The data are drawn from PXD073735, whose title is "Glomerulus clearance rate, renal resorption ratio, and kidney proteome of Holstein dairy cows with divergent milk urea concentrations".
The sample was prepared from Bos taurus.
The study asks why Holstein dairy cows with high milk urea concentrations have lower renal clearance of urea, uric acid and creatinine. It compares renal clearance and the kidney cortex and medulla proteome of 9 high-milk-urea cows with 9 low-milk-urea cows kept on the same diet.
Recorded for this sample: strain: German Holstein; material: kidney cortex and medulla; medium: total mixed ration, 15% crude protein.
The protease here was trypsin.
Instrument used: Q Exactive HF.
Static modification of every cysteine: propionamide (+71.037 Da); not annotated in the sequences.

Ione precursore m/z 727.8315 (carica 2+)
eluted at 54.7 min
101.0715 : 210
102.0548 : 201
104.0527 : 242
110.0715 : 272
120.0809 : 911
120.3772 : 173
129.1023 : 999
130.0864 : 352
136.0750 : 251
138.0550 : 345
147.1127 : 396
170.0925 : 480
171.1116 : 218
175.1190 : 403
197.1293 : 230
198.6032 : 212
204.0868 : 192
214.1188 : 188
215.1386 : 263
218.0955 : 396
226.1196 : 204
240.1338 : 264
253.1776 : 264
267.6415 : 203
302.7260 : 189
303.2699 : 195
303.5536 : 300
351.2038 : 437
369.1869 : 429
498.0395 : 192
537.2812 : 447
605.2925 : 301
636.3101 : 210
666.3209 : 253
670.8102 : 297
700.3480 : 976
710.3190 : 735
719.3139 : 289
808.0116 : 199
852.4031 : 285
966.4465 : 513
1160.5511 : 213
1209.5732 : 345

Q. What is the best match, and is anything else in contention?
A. NMDKNWEWGFK [0.99]

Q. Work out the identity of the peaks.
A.
imm E	102.05
imm M	104.05
imm F	120.08
y1-H2O	129.10
y1-NH3	130.09
y1	147.11
a2	218.10
y3	351.20
y4	537.28
y9 2+	605.29
y5	666.32
y10 2+	670.81
p-NH3 2+	719.31
y6	852.40
y7	966.45
y9	1209.57

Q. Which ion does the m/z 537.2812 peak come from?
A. Peak at m/z 537.2812, assigned y4: the last 4 residues (WGFK), charge 1+.

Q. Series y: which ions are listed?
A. y1, y3, y4, y5, y6, y7, y9 and y10.

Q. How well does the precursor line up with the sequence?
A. Error in ppm: +2.5 (calculated m/z 727.8297).